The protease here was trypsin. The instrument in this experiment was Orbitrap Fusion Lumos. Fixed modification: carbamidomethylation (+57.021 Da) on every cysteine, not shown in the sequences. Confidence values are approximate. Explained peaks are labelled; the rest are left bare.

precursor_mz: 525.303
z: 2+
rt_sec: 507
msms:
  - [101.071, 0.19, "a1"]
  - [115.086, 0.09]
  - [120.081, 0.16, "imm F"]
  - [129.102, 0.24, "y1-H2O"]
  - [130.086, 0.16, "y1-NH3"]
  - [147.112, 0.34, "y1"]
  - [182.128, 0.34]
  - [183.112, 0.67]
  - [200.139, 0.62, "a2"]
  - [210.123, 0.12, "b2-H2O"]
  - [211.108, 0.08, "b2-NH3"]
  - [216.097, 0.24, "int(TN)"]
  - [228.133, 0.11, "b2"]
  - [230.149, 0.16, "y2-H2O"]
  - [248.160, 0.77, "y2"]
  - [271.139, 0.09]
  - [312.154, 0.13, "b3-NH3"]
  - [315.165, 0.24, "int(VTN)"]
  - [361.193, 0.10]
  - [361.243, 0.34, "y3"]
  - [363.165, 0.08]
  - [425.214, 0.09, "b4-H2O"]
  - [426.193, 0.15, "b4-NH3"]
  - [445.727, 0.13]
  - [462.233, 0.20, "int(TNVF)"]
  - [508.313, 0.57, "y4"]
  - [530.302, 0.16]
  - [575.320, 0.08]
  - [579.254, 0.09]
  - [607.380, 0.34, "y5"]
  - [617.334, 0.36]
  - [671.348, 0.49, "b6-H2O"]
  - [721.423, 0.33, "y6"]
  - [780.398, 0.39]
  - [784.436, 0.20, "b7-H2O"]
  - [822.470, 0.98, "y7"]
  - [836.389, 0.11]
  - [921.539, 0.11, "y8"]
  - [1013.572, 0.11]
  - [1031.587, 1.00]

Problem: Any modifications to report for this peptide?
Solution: No, none to report.

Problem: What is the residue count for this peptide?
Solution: The peptide is 9 residues long.

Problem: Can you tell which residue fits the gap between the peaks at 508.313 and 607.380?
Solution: A difference of 99.067 is observed; it matches valine (V), residue mass 99.068.

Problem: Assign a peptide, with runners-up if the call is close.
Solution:
1. QVTNVFITK | very high

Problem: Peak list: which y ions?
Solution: y1, y2, y3, y4, y5, y6, y7 and y8.

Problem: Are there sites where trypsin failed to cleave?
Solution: None present.

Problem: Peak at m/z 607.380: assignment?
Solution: The peak at m/z 607.380 is y5: the last 5 residues (VFITK), charge 1+.

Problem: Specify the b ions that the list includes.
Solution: b2.